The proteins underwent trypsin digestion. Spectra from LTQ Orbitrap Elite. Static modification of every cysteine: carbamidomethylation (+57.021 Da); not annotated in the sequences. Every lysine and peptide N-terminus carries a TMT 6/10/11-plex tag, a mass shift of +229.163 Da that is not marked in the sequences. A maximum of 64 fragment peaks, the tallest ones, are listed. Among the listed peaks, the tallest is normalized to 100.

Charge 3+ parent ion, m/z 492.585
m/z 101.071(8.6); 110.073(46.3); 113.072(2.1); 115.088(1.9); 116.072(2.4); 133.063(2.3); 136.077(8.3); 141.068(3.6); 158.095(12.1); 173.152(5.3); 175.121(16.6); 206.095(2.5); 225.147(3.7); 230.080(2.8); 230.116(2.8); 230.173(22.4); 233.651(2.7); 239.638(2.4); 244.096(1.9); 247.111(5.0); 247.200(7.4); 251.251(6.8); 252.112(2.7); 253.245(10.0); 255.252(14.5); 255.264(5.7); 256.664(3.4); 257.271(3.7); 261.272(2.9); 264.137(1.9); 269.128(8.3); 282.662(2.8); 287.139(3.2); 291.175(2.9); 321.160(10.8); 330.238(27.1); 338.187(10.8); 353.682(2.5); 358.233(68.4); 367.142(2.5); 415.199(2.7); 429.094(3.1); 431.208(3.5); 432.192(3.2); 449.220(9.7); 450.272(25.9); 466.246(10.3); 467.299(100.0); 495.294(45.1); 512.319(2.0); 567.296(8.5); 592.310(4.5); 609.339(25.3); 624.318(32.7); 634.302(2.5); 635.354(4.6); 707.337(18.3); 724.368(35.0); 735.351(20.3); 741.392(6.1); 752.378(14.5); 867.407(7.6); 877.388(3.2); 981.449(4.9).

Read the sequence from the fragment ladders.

The precursor at m/z 492.585, charge 3+, has a neutral mass of 1474.733 Da.

Start at 19.018 (water plus a proton) and follow the y series from the C-terminus:
y1 175.121: +156.103 = R
y2 338.187: +163.066 = Y
y3 466.246: +128.059 = Q
y4 567.296: +101.050 = T
y5 624.318: +57.022 = G
y6 752.378: +128.060 = Q
y7 867.407: +115.029 = D
y8 981.449: +114.042 = N
From: last y ion; to: whole peptide (MH+); difference: 494.29 = a gap, perhaps H + Q, after taking off the terminal +229.16

Series: b; read from: N-terminus; start: a proton (1.007):
b1 358.233: +357.226 = Q with the terminal +229.16
b2 495.294: +137.061 = H
b3 609.339: +114.045 = N
b4 724.368: +115.029 = D

Peptide matched to the spectrum: QHNDQGTQYR, computed mass 1474.712 Da.

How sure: 90%
Interpreted peaks: y1 (175.121); y2 (338.187); y3 (466.246); y4 (567.296); y5 (624.318); y6 (752.378); y7 (867.407); y8 (981.449); b1 (358.233); b2 (495.294); b3 (609.339); b4 (724.368); y1-17 (158.095); y2-17 (321.160); y3-17 (449.220); y6-17 (735.351); b2-17^2+ (239.638); b3-17 (592.310); b4-17 (707.337); b4-18^2+ (353.682); a1 (330.238); a2 (467.299); ND internal (230.080); TQ internal (230.116); DQ internal (244.096); HN internal (252.112); QGT-18 internal (269.128); QGT internal (287.139); HND internal (367.142); QGTQ internal (415.199); immonium Q (101.071); immonium H (110.073); immonium Y (136.077); intact tag (230.173)